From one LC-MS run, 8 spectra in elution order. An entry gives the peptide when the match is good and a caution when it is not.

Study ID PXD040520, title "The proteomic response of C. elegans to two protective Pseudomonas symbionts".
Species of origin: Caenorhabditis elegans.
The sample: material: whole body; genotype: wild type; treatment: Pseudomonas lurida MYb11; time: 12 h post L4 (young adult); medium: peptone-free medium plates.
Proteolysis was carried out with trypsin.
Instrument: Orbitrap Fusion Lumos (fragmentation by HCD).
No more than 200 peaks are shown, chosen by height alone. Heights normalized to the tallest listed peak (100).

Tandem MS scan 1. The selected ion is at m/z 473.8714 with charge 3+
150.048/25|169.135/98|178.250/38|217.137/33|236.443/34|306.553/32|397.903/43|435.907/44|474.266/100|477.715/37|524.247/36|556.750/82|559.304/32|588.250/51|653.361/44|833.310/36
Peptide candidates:
1. LMSAHM[Oxidation]HM[Oxidation]GNMK | very low
2. LMSAHMHM[Oxidation]GNM[Oxidation]K | very low
3. LMSAHM[Oxidation]HMGNM[Oxidation]K | very low
What each peak is under the best match: 588.25 y10^2+, 217.14 a2

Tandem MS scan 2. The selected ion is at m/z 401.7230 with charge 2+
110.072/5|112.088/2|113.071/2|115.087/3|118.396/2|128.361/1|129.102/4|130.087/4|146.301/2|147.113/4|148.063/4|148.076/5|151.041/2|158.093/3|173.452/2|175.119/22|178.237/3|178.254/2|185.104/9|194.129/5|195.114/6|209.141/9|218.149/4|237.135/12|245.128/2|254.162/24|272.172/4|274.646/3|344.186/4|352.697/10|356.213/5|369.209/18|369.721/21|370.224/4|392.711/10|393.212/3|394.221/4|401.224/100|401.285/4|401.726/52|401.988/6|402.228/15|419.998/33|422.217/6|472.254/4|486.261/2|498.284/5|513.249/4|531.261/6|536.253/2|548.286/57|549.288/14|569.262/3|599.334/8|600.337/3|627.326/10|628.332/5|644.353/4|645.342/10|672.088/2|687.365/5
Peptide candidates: unidentified

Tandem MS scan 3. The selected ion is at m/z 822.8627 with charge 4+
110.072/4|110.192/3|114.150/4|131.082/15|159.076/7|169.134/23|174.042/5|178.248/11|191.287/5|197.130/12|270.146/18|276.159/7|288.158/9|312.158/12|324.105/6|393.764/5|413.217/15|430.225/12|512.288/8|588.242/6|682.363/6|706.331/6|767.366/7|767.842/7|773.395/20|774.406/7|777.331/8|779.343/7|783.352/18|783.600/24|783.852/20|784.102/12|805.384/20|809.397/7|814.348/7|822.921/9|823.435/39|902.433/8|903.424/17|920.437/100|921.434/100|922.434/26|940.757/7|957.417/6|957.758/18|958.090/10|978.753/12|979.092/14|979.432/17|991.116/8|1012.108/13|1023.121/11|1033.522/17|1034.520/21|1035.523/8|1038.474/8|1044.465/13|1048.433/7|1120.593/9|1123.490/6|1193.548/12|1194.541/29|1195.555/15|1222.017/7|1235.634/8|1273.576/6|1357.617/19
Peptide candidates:
1. SAPVDEM[Oxidation]SQDQKDM[Oxidation]ESDKDSLFFNVHEK | fairly high
Mods: oxidation on M7 and oxidation on M14
Elemental formula: C137H210N36O54S2
Bond coverage: 10 of 27
What each peak is: 921.43 y15^2+, 783.60 y26^4+ isotope, 783.85 y26^4+ 2nd isotope, 773.40 y6, 783.35 y26^4+, 903.42 y7-NH3, 979.43 y24^3+ 2nd isotope, 413.22 y3, 131.08 a2, 979.09 y24^3+ isotope, 784.10 y26^4+ 3rd isotope, 978.75 y24^3+, 312.16 internal-PVD, 1120.59 y9, 512.29 y4, 1235.63 y10, 774.41 y6 isotope, 276.16 y2, 159.08 b2, 588.24 internal-PVDEM[Oxidation], 682.36 y11^2+, 110.07 imm(H)

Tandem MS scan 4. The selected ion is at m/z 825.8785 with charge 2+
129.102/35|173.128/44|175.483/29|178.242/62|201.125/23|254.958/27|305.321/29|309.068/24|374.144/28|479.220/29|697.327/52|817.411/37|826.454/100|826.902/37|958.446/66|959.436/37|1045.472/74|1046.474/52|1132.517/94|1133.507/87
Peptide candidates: no peptide assigned

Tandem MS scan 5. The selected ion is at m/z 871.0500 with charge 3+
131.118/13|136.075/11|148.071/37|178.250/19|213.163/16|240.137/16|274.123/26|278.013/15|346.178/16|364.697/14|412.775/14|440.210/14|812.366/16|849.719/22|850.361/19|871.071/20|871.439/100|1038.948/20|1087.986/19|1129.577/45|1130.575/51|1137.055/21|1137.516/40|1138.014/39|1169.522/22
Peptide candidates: unidentified

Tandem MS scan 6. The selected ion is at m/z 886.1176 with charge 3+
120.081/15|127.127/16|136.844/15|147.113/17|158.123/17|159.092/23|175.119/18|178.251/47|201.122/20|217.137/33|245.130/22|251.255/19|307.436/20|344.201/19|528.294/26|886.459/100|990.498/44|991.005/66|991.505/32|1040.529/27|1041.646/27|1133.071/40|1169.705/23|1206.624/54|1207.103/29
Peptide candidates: none found

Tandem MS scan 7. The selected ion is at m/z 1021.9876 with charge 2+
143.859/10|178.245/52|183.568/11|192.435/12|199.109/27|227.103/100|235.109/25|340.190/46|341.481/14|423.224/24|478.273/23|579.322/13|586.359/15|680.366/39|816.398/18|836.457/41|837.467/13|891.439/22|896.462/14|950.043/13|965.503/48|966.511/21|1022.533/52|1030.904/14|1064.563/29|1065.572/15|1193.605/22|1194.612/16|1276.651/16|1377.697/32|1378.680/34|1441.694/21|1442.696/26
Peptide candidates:
1. DFPELTM[Oxidation]EVEGVTTSIMK | fairly high
Mods: oxidation on M7
Elemental formula: C88H143N19O32S2
Bond coverage: 8 of 17
Taxon: Caenorhabditis elegans
What each peak is: 965.50 y9, 340.19 internal-PEL, 836.46 y8, 680.37 y6, 1377.70 y13-CH4SO, 1064.56 y10, 1442.70 y13 isotope, 235.11 a2, 478.27 y4, 1193.61 y11, 966.51 y9 isotope, 1441.69 y13, 1276.65 y12-CH4SO, 1194.61 y11 isotope, 1065.57 y10 isotope, 579.32 y5, 837.47 y8 isotope

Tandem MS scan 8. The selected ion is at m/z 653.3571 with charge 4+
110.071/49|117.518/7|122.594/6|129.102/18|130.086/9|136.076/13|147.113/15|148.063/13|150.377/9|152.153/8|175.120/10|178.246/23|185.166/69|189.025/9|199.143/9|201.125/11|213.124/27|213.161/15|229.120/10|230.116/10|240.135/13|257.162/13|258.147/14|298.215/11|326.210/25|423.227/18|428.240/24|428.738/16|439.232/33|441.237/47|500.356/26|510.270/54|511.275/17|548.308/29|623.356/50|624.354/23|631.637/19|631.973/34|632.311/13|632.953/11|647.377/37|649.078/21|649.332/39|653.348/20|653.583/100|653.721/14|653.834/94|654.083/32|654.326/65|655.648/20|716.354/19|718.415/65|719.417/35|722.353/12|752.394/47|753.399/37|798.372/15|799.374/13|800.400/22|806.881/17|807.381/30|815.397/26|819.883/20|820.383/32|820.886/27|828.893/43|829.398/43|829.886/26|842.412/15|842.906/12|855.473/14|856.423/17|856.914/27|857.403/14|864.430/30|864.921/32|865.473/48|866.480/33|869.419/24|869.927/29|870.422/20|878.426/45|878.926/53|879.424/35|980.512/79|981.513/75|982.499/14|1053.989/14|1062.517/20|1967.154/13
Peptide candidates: unassigned